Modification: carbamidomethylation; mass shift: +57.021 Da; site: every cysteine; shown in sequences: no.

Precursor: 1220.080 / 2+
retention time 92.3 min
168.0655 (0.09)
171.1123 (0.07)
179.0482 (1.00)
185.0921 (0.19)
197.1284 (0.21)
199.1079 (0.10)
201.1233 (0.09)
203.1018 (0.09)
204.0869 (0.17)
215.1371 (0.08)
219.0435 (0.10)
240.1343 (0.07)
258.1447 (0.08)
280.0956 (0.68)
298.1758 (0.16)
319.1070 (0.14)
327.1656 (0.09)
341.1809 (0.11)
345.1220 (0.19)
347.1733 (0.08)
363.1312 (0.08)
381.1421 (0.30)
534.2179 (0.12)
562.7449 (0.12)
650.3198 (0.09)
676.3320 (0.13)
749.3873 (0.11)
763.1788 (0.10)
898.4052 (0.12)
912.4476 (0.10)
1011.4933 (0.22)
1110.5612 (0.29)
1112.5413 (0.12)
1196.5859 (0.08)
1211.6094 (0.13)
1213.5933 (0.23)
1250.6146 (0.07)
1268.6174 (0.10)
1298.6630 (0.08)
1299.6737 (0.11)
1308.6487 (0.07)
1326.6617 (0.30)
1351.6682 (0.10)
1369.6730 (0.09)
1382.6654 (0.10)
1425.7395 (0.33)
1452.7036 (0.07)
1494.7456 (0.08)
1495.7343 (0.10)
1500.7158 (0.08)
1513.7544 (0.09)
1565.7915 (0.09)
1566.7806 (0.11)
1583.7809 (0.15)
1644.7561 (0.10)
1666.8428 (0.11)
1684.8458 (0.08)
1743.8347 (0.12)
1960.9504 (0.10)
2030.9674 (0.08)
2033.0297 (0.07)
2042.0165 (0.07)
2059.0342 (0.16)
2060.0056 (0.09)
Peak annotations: 179.0482: y1 +C, 280.0956: y2 +T, 381.1421: y3 +T, 215.1371: b2 +LT, 1213.5933: b11, 1326.6617: b12 +L, 1425.7395: b13 +V, 1583.7809: b15 +SA, 1684.8458: b16 +T, 2059.0342: b20, 363.1312: y3-H2O, 197.1284: b2-H2O, 298.1758: b3-H2O, 1308.6487: b12-H2O, 1494.7456: b14-H2O, 1495.7343: b14-NH3, 1565.7915: b15-H2O, 1566.7806: b15-NH3, 1666.8428: b16-H2O, 2042.0165: b20-NH3, 1298.6630: a12, 171.1123: int(TP-CO), 185.0921: int(TT-H2O), 199.1079: int(TP), 201.1233: int(VT), 203.1018: int(TT), 240.1343: int(VSA-H2O), 258.1447: int(VSA), 534.2179: int(PTYGD), 1299.6737: a12 iso1
Assignment: LTTPTYGDLNHLVSATMSGVTTC (0.90)
Theoretical neutral mass: 2438.1458 Da
Backbone bonds with an ion: 9 of 22
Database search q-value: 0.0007
Order taken from the database: L1-T2, T3-H11, S14-A15, M17-V20

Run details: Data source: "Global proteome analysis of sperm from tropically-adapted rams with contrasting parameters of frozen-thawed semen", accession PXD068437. Taxon: Ovis aries. Protease used: trypsin. Acquired on Q Exactive Plus.